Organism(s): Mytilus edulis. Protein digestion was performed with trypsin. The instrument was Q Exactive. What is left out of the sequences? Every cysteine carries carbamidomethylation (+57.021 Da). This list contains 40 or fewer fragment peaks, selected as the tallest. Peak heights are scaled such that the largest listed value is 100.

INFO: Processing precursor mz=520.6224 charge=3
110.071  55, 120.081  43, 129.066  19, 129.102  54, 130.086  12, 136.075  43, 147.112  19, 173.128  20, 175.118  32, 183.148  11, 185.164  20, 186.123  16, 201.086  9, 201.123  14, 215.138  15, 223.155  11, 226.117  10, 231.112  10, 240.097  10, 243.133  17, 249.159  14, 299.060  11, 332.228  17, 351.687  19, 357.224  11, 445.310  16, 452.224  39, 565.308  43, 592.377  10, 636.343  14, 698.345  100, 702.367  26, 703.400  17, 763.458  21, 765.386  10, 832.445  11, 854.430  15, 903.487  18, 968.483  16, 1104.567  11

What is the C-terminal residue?
Lysine (K).

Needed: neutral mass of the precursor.
1558.845 Da. Working: subtract the proton mass 1.00728 from the m/z, then multiply by 3.

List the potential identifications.
SLRPEDVGNFIGKK, probability 99%

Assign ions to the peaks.
- y1, 147.11
- y3, 332.23
- y4, 445.31
- y5, 592.38
- b2, 201.12
- b3, 357.22
- b6, 698.35
- b8, 854.43
- b9, 968.48
- y1-H2O, 129.10
- y1-NH3, 130.09
- b5-H2O, 565.31
- a2, 173.13
- internal GK, 186.12
- imm. F, 120.08